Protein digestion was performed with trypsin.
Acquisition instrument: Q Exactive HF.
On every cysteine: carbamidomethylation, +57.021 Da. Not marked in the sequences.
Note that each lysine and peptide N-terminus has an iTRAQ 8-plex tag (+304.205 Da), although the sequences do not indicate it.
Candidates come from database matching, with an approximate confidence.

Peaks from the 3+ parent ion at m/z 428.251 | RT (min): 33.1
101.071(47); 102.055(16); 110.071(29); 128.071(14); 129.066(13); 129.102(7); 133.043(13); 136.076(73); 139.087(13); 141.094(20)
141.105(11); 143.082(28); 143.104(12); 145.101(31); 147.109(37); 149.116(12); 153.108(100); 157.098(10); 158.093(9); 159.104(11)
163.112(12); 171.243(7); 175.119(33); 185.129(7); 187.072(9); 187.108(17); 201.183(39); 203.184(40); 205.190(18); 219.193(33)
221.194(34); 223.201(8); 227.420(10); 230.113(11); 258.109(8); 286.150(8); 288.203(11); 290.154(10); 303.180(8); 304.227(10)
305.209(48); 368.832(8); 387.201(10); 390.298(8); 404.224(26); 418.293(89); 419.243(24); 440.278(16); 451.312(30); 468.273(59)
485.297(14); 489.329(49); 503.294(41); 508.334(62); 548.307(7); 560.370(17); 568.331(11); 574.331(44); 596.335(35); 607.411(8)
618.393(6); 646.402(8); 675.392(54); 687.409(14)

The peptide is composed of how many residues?
Number of residues: 8.

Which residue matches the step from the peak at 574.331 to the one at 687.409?
It works out to 113.078, which fits leucine or isoleucine (L/I) (residue mass 113.084).

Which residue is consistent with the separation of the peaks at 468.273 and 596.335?
A residue mass of 128.059, that of glutamine (Q), matches the observed gap of 128.062.

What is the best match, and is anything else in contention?
YQLAVTQR (prob. 99%)

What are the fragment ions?
ion	m/z
Y immonium	136.076
b1	468.273
Q immonium	101.071
y5	574.331
y4	503.294
b2	596.335
y1	175.119
y3	404.224
a1	440.278
y6	687.409
a2	568.331
y3-NH3	387.201
y1-NH3	158.093
y2-NH3	286.150
y2	303.180

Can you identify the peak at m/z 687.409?
m/z 687.409 is identified as y6, representing the last 6 residues (LAVTQR), charge 1+.

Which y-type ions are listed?
y1, y2, y3, y4, y5 and y6.

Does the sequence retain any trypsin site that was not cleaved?
Zero.